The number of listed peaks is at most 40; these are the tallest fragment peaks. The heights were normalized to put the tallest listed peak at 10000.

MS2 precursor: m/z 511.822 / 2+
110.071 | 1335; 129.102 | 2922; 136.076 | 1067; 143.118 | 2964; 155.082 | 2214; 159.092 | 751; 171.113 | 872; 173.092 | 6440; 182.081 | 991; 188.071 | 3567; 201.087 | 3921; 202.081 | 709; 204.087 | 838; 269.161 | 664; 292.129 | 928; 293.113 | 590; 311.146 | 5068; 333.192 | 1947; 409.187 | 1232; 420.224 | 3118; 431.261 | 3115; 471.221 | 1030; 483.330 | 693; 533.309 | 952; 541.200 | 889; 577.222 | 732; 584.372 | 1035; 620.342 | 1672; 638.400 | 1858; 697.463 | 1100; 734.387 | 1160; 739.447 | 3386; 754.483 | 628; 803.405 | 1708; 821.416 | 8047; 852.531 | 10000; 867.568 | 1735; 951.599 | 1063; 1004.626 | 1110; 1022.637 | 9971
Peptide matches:
  AVLTKQLLH 99%
Mods: none; Molecular formula: C47H83N13O12; Share of listed intensity explained: 37%; Backbone bonds with an ion: 6 of 8; Protein: Cyclin-I (CCNI, Q14094); Measured neutral mass: 1021.629 Da
Ions assigned:
110.071: imm. H
143.118: a2
171.113: b2
269.161: y2
483.330: internal-KQLL
638.400: y5
739.447: y6
754.483: b7
852.531: y7
867.568: b8
951.599: y8
1022.637: precursor
Likely interfering peptide: AESNSISKW, 2+, precursor 511.25. Ions: b2 201.087, y2 333.192, y3 420.224, y4 533.309, y5 620.342, y6 734.387, y7 821.416

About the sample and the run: The sample material stems from Homo sapiens. Recorded for this sample: material: primary tumor tissue (sigmoid colon); clinical group: colon adenocarcinoma; extract: HLA class I peptides (W6/32 immunoprecipitation). Undigested sample; no protease applied. Recorded on Orbitrap Ascend.